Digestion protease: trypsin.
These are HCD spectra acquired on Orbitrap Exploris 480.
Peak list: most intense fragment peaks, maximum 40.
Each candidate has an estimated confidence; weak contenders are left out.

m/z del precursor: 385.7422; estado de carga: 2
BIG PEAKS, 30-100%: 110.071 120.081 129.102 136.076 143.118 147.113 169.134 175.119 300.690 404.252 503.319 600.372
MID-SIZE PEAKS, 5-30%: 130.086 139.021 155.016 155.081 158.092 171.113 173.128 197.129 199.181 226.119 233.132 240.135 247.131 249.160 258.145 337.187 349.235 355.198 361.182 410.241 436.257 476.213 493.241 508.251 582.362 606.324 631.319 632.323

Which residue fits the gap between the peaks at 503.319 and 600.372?
A residue mass of 97.053, that of proline (P), matches the observed gap of 97.053.

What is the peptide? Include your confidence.
1) GIPVGTVK | 0.98

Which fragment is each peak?
y1 147.11; y4 404.25; y5 503.32; y6 600.37; y6++ 300.69; b2 171.11; y1-H2O 129.10; y1-NH3 130.09; y6-H2O 582.36; a2 143.12; internal VGT-H2O 240.14; internal VGT 258.15; internal PVGT 355.20

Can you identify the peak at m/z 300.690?
m/z 300.690 is due to y6++, that is, the last 6 residues (PVGTVK), charge 2+.